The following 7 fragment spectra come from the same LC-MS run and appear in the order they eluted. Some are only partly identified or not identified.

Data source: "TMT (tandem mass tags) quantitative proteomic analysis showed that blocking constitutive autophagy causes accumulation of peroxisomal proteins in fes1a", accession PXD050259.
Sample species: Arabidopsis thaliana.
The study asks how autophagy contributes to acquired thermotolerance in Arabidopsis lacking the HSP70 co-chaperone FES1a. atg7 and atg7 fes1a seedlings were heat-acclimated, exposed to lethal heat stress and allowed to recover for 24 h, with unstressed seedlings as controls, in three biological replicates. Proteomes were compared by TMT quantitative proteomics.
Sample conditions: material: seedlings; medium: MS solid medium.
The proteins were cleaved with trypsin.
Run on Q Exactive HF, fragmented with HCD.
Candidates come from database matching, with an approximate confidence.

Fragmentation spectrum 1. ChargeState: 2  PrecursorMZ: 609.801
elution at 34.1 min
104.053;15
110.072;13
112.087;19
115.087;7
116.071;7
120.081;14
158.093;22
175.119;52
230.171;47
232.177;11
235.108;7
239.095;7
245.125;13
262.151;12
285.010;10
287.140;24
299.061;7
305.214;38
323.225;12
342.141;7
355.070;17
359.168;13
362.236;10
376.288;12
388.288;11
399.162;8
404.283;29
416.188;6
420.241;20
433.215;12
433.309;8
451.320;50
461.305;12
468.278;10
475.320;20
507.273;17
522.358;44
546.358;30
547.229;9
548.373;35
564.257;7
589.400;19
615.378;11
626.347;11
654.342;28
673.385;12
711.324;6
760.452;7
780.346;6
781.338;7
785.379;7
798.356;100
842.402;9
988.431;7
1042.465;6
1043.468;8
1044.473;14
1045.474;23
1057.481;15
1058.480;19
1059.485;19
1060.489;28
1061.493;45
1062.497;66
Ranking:
  (tmtpro)-DSFMGNSR via the M+1 peak [0.99]
Ions assigned:
y7	798.356
y1	175.119
whole tag	305.214
b3	654.342
y1-NH3	158.093
b1	420.241
imm(R-NH3)	112.087
b2	507.273
imm(M)	104.053
imm(F)	120.081
y2-NH3	245.125
y3-NH3	359.168
y2	262.151
y4	433.215
a3	626.347
y5-NH3	547.229
b5	842.402
b4	785.379
y5	564.257
y4-NH3	416.188
y6	711.324
y7-H2O	780.346

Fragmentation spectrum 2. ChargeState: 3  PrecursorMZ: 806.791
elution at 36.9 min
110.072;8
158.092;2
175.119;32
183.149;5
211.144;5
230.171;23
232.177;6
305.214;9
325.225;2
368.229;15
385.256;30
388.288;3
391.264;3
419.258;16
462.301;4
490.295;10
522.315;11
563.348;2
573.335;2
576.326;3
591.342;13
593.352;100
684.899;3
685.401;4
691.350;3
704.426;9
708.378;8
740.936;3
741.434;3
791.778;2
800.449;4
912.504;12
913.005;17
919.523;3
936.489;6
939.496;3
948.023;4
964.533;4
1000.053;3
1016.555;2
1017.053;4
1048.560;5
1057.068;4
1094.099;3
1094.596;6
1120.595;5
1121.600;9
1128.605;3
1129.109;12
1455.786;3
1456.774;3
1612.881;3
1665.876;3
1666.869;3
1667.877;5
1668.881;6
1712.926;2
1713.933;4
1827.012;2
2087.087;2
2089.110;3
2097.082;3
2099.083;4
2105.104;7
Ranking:
  (tmtpro)-NATLTNEK(tmtpro)EVDAHPIR via the M+2 peak [0.75]
  (tmtpro)-NATLTNEK(tmtpro)EVDAHPLR via the M+2 peak [0.25]
The sequence fits with Ile and with Leu.
Ions assigned under the best match:
y5	593.352
y1	175.119
y3	385.256
b11++ iso1	913.005
b1	419.258
y3-NH3	368.229
b3	591.342
b11++	912.504
y4	522.315
b2	490.295
b4	704.426
whole tag	305.214
y6	708.378
imm(H)	110.072
y8	936.489
internal PI	211.144
internal PI-CO	183.149
b7	1048.560
b12++	948.023
precursor-NH3+++	800.449
y12 iso1	1713.933
b13++ iso1	1017.053
a2	462.301
y9++ iso1	685.401
y5-NH3	576.326
a1	391.264
b6	919.523
y6-NH3	691.350
y9++	684.899
b8++ iso1	741.434
b8++	740.936
b3-H2O	573.335
y12	1712.926
a3	563.348
y1-NH3	158.092
b13++	1016.555

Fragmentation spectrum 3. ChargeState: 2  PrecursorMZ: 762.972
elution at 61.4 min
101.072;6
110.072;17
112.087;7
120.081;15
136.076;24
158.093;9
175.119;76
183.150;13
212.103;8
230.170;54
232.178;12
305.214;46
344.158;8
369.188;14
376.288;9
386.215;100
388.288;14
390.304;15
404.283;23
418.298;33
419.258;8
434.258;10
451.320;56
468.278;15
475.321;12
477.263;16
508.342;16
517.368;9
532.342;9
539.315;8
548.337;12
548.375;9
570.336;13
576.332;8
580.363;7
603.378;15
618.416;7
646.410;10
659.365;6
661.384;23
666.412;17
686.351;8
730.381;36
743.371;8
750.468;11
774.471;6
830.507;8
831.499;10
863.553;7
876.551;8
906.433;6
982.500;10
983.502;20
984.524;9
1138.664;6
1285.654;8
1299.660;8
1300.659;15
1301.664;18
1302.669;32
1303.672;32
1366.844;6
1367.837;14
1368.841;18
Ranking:
  (tmtpro)-VAADIGLEK(tmtpro) via the M+1 peak [0.70]
  (tmtpro)-IGEGIGK(tmtpro)SR [0.25]
The evidence is split between these peptides.
Ions assigned under the best match:
y1	451.320
whole tag	305.214
b4	661.384
b1	404.283
b2	475.321
y4	750.468
a1	376.288
y5	863.553
y2	580.363
b5	774.471

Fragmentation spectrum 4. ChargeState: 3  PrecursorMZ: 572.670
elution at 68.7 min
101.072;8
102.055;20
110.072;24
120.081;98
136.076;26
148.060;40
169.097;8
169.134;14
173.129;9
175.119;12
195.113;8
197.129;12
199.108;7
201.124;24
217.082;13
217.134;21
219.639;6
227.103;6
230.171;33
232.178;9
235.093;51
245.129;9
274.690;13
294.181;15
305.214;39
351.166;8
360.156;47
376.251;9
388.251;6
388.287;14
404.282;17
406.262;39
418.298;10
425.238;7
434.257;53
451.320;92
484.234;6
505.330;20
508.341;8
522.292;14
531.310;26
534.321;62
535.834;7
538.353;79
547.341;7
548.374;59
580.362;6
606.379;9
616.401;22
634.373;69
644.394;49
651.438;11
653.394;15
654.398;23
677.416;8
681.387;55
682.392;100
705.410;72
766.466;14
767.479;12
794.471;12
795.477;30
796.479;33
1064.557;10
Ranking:
  (tmtpro)-TVEAPFDISK(tmtpro) via the M+1 peak [0.99]
Ions assigned:
imm(F)	120.081
y1	451.320
y2	538.353
b4	705.410
b3	634.373
internal PFD	360.156
whole tag	305.214
b1	406.262
imm(E)	102.055
b2	505.330
y4	766.466
y3	651.438
b7	1064.557
a3	606.379
a4	677.416

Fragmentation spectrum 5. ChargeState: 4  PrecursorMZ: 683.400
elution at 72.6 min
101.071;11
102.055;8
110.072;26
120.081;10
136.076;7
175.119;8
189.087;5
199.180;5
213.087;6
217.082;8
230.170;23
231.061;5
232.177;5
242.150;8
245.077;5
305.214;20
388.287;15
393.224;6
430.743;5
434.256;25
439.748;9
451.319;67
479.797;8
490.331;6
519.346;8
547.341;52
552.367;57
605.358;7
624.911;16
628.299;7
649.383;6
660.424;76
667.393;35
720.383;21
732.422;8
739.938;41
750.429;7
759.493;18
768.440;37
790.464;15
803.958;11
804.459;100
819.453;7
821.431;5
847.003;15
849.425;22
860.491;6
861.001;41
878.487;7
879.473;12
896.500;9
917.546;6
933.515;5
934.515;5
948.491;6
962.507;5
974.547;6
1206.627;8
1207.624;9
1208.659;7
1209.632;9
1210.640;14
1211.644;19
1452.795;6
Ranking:
  (tmtpro)-ELLVGK(tmtpro)DDELLQTDTK(tmtpro) via the M+1 peak [0.99]
Ions assigned:
b9++	804.459
b3	660.424
y1	451.319
y2	552.367
b2	547.341
b8++	739.938
b10++	861.001
y4	768.440
y3	667.393
b1	434.256
internal GK(tmtpro)DD	720.383
whole tag	305.214
b4	759.493
b6++	624.911
y5-NH3	879.473
imm(Q)	101.071
y5-H2O++	439.748
y5	896.500
internal LQ	242.150
internal TD	217.082
imm(E)	102.055
a2	519.346
y4-H2O	750.429
internal GK(tmtpro)D	605.358
y5-H2O	878.487
b11++	917.546
internal GK(tmtpro)	490.331
y3-H2O	649.383
internal DE	245.077
internal TD-CO	189.087
internal DD	231.061

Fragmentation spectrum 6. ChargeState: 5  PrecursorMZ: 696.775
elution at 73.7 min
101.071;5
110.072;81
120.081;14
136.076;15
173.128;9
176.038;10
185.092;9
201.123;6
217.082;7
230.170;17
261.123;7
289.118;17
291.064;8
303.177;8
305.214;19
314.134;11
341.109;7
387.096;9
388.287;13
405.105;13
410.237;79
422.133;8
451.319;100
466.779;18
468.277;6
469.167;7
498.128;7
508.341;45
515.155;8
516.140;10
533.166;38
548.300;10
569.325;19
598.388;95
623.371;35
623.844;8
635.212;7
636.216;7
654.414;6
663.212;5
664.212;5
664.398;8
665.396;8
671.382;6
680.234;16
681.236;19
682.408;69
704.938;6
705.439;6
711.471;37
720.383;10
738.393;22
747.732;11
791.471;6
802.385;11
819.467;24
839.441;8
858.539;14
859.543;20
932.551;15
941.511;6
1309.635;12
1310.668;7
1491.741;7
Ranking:
  (tmtpro)-YTIHLPTDISEIRPGQDVTVTTDN(deam)GK(tmtpro) [0.90]
Ions assigned:
y1	451.319
imm(H)	110.072
b4++	410.237
b3	682.408
y2	508.341
y3	623.371
b4	819.467
y4	738.393
b2	569.325
whole tag	305.214
b5++	466.779
b5	932.551
imm(Y)	136.076
internal PTD	314.134
b17+++	747.732
y4-H2O	720.383
internal IS-CO	173.128
y5	839.441
b3-H2O	664.398
internal TD	217.082
a4	791.471
internal IS	201.123
a3	654.414
b1	468.277
imm(Q)	101.071

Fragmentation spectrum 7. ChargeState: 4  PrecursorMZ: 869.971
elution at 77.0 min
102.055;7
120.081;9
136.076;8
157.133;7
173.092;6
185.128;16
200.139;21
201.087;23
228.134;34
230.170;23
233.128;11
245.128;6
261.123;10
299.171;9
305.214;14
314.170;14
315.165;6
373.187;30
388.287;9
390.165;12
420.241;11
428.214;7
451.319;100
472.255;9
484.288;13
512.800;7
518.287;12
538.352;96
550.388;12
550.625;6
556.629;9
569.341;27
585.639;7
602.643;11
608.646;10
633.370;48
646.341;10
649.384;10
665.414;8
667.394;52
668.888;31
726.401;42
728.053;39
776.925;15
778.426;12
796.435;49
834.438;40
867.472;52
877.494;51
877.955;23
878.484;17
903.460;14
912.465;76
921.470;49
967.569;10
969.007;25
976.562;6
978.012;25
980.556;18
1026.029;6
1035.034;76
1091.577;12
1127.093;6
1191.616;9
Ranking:
  (tmtpro)-DK(tmtpro)DGLQADTDSSINIAEILAEESK(tmtpro) via the M+2 peak [0.99]
Ions assigned:
y1	451.319
y2	538.352
b14++	1035.034
b12-H2O++	912.465
y3	667.394
y5	867.472
b12++	921.470
y4	796.435
b6++	633.370
b8++	726.401
b10++	834.438
internal IN	228.134
b7++	668.888
b5++	569.341
b13++	978.012
b13-H2O++	969.007
internal AE	201.087
b11++	877.955
internal IN-CO	200.139
y6	980.556
internal IA	185.128
b9++	776.925
whole tag	305.214
internal IAE	314.170
b3++	484.288
b15++	1091.577
y4-H2O	778.426
b1	420.241
b3	967.569
y3-H2O	649.384
b17++	1191.616
internal GLQ	299.171
internal LQAD	428.214
internal IA-CO	157.133
b4++	512.800
imm(E)	102.055
internal AE-CO	173.092
internal SIN	315.165
b14-H2O++	1026.029
b16++	1127.093